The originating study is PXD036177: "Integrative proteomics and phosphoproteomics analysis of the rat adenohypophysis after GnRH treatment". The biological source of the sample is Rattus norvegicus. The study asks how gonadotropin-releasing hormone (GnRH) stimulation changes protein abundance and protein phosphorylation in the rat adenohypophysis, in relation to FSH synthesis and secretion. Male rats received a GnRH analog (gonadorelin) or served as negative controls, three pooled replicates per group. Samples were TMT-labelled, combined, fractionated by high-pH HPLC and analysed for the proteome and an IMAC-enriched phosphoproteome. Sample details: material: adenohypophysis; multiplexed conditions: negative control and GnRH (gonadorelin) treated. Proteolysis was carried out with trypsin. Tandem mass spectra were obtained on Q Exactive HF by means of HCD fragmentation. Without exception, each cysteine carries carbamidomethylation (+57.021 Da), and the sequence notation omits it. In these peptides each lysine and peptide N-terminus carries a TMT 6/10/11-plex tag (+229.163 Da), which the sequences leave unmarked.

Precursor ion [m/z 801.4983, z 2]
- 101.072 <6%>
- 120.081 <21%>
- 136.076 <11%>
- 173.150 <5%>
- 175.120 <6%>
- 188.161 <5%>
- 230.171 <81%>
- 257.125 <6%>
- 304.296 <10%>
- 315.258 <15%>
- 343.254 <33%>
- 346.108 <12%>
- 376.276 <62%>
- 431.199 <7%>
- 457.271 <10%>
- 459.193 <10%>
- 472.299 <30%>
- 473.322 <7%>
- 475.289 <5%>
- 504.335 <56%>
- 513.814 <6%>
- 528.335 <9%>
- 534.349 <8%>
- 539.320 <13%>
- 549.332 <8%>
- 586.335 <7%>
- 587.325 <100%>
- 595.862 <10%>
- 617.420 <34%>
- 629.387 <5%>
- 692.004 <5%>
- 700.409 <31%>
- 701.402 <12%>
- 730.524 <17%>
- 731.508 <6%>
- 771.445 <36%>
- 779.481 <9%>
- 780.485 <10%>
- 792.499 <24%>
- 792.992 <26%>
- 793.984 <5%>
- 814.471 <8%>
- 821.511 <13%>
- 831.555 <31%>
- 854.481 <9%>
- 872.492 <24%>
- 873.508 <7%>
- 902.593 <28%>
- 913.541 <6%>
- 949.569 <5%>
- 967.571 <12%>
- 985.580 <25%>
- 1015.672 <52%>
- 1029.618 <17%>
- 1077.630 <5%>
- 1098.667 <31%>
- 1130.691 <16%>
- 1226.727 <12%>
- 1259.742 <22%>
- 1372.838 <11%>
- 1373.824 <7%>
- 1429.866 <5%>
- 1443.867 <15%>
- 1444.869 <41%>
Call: LEDLATLIQK
Est. probability: 99%
Also possible: none found
PTMs: only the fixed ones | Calculated monoisotopic mass: 1600.9806 Da | Cleavages seen: 9 of 9 | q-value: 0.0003 | Protein's organism: Rattus norvegicus | Neutral mass: 1600.982 Da | Order not shown by the fragments: none
Interpreted peaks:
- 101.072 <6%> "imm(Q)"
- 120.081 <21%> "?"
- 136.076 <11%> "?"
- 173.150 <5%> "?"
- 175.120 <6%> "?"
- 188.161 <5%> "?"
- 230.171 <81%> "tag ion"
- 257.125 <6%> "?"
- 304.296 <10%> "?"
- 315.258 <15%> "a1"
- 343.254 <33%> "b1"
- 346.108 <12%> "?"
- 376.276 <62%> "y1"
- 431.199 <7%> "?"
- 457.271 <10%> "?"
- 459.193 <10%> "?"
- 472.299 <30%> "b2"
- 473.322 <7%> "?"
- 475.289 <5%> "?"
- 504.335 <56%> "y2"
- 513.814 <6%> "?"
- 528.335 <9%> "?"
- 534.349 <8%> "?"
- 539.320 <13%> "?"
- 549.332 <8%> "?"
- 586.335 <7%> "?"
- 587.325 <100%> "b3"
- 595.862 <10%> "?"
- 617.420 <34%> "y3"
- 629.387 <5%> "?"
- 692.004 <5%> "?"
- 700.409 <31%> "b4"
- 701.402 <12%> "?"
- 730.524 <17%> "?"
- 731.508 <6%> "?"
- 771.445 <36%> "b5"
- 779.481 <9%> "?"
- 780.485 <10%> "?"
- 792.499 <24%> "prec-H2O++"
- 792.992 <26%> "prec-NH3++"
- 793.984 <5%> "?"
- 814.471 <8%> "?"
- 821.511 <13%> "?"
- 831.555 <31%> "y5"
- 854.481 <9%> "b6-H2O"
- 872.492 <24%> "b6"
- 873.508 <7%> "?"
- 902.593 <28%> "y6"
- 913.541 <6%> "?"
- 949.569 <5%> "?"
- 967.571 <12%> "b7-H2O"
- 985.580 <25%> "b7"
- 1015.672 <52%> "y7"
- 1029.618 <17%> "?"
- 1077.630 <5%> "?"
- 1098.667 <31%> "b8"
- 1130.691 <16%> "y8"
- 1226.727 <12%> "b9"
- 1259.742 <22%> "y9"
- 1372.838 <11%> "?"
- 1373.824 <7%> "?"
- 1429.866 <5%> "?"
- 1443.867 <15%> "?"
- 1444.869 <41%> "?"